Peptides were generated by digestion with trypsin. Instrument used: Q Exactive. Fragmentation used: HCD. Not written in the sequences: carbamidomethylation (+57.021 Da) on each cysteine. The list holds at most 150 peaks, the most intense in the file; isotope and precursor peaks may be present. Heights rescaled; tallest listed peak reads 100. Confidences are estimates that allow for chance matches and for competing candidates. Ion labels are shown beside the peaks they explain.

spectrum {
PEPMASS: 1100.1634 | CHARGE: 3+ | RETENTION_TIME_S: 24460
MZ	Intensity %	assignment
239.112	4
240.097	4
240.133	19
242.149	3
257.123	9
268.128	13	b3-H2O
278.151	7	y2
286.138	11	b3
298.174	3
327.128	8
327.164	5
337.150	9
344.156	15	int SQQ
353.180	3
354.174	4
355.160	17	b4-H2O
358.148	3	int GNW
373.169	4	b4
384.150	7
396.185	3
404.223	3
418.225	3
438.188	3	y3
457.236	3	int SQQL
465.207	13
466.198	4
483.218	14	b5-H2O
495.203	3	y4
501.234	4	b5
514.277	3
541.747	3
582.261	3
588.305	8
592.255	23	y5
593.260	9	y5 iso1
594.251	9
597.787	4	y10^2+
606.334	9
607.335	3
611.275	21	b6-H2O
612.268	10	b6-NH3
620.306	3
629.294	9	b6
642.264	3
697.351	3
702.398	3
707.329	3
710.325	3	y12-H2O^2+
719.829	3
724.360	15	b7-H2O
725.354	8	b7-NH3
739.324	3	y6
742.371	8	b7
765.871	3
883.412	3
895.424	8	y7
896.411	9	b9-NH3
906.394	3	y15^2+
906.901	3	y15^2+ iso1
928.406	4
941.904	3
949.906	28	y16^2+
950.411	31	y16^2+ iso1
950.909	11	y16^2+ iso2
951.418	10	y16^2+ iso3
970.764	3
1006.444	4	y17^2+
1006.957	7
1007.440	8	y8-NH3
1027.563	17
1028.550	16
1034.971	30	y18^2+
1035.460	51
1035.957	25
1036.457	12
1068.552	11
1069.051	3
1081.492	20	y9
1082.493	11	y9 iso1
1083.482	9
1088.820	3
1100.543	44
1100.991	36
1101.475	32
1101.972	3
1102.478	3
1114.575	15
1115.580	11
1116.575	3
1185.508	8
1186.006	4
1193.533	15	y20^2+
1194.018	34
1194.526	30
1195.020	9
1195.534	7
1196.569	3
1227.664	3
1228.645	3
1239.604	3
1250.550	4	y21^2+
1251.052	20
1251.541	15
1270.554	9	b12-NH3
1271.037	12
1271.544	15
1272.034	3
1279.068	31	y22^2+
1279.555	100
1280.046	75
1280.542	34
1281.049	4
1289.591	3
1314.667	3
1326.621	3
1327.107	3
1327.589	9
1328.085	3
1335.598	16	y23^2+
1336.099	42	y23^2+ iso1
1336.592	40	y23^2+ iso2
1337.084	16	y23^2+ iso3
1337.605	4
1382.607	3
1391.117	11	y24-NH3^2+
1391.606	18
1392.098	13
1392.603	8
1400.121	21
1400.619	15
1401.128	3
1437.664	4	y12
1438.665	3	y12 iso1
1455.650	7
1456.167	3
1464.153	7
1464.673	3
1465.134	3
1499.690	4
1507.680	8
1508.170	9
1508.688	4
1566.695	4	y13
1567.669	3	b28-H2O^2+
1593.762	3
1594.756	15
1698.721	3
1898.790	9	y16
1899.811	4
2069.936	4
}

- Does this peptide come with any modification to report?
  Modifications to report: none.

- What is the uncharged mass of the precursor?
  Using (m/z − 1.00728) × 3, the mass is 3297.468 Da.

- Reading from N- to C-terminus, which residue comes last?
  K = lysine.

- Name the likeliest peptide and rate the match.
  1. EGVSQQLGNWMGISNMENELGERFPGCMK, probability 99%

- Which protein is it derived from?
  phosphoenolpyruvate carboxykinase (GTP) (TRIADDRAFT_49773, B3RIR2, Trichoplax adhaerens), residues 94 to 122.

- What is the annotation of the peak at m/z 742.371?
  The signal at m/z 742.371 corresponds to b7, namely the first 7 residues (EGVSQQL), charge 1+.

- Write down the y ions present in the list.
  y2, y3, y4, y5, y6, y7, y9, y10, y12, y13, y15, y16, y17, y18, y20, y21, y22 and y23.

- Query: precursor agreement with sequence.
  The calculated value is m/z 1100.1631, and the resulting error is +0.3 ppm.